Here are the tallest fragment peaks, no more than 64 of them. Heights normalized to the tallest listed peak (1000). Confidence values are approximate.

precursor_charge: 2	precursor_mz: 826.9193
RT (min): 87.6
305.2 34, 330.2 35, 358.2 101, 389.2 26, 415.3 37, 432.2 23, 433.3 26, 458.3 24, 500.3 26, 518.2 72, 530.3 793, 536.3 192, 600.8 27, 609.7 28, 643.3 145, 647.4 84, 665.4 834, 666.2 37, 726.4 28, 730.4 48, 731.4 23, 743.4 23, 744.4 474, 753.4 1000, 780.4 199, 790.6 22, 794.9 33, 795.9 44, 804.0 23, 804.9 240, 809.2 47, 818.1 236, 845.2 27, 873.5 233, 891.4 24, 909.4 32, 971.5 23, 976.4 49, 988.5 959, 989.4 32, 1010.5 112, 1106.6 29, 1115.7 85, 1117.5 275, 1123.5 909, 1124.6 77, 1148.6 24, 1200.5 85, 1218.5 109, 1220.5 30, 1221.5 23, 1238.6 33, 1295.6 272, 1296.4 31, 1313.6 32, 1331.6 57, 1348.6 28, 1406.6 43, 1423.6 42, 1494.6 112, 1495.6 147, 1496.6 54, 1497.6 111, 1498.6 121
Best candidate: (tmt)-QGDITEDETIRF [0.99]
Modified residues: a TMT 6/10/11-plex tag on the N-terminus
Formula: C68[13C]4H114N17[15N]O26
Calculated monoisotopic mass: 1651.8256 Da
Cleavages seen: 10 of 11
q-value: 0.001
Measured neutral mass: 1651.824 Da
Cleavage: one end was not made by the enzyme
Order not shown by the fragments: R11-F12
Ions assigned: 536.3 y4+ | 665.4 y5+ | 780.4 y6+ | 909.4 y7+ | 1010.5 y8+ | 1123.5 y9+ | 1238.6 y10+ | 1295.6 y11+ | 358.2 b1+ | 415.3 b2+ | 530.3 b3+ | 643.3 b4+ | 744.4 b5+ | 873.5 b6+ | 988.5 b7+ | 1117.5 b8+ | 1218.5 b9+ | 1331.6 b10+ | 305.2 y2-NH3+ | 518.2 y4-H2O+ | 647.4 y5-H2O+ | 891.4 y7-H2O+ | 1220.5 y10-H2O+ | 726.4 b5-H2O+ | 971.5 b7-NH3+ | 1200.5 b9-H2O+ | 1313.6 b10-H2O+ | 330.2 a1+ | 818.1 parent-H2O++ | 666.2 y5+ iso1 | 989.4 b7+ iso1 | 1124.6 y9+ iso1 | 1296.4 y11+ iso1

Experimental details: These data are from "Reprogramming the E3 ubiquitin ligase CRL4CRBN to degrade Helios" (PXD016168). Species of origin: Homo sapiens. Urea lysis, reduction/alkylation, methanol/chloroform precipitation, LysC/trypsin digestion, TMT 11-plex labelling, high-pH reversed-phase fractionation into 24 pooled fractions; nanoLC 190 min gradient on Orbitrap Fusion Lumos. Recorded for this sample: run type: fraction series; strain: Jurkat; material: cells; health: T-cell acute lymphoblastic leukemia cell line; time: 4 hours; tmt channels: vehicle (DMSO) x3, ALV1 1 µM, ALV2 1 µM; fraction: 2. Proteins were digested with trypsin. Note that the data were acquired on Orbitrap Fusion Lumos with CID fragmentation. MS2 resolution: low (0.5 m/z tolerance).